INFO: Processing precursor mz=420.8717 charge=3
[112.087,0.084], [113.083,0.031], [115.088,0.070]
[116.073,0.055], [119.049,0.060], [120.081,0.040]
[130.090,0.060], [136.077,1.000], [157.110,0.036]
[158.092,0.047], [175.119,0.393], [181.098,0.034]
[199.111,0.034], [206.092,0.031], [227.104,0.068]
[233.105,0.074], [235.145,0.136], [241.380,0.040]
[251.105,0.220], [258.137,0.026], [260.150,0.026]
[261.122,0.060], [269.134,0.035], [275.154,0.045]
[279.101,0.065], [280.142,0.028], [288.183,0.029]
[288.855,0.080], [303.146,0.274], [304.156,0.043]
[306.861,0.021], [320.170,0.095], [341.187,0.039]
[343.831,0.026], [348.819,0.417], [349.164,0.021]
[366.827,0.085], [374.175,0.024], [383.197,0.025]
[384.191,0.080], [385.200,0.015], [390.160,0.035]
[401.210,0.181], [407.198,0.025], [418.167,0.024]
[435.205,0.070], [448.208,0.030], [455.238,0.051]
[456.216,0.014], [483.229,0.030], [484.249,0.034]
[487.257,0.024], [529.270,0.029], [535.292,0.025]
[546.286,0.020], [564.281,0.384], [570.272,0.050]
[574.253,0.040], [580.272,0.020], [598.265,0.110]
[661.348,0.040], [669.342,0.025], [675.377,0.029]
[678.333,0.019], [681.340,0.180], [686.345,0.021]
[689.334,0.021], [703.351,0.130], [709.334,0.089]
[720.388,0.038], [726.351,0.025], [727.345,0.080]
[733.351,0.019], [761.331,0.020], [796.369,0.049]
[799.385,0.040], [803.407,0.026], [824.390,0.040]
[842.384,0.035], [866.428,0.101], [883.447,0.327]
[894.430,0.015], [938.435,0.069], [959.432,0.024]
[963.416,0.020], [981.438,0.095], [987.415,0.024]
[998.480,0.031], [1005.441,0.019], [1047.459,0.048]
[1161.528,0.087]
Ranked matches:
1. VYDYRYPER 99%
Theoretical neutral mass: 1259.5935 Da
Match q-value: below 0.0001
Taxon: Corynebacterium glutamicum
Order taken from the database: none
Annotated peaks: immonium R-NH3 112.09 | immonium Y 136.08 | y1-H2O 157.11 | y1-NH3 158.09 | y1 175.12 | internal PE 227.10 | a2 235.15 | internal YP 261.12 | y2 304.16 | internal YR 320.17 | b5 2+ 349.16 | y3-H2O 383.20 | y3-NH3 384.19 | y3 401.21 | y4 564.28 | internal YDYR 598.27 | y5-NH3 703.35 | y5 720.39 | b6-H2O 842.38 | y6-NH3 866.43 | y6 883.45 | y7-NH3 981.44 | y7 998.48 | y8 1161.53

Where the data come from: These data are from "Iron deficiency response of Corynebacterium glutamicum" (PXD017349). Material from Corynebacterium glutamicum ATCC 13032 was analysed. Sample details: strain: ATCC 13032; genotype: wild type; material: cells; medium: glucose minimal medium; time: late exponential phase; treatment: regular iron; dose: 36 µM iron. Enzyme: trypsin. Tandem mass spectra were obtained on TripleTOF 6600.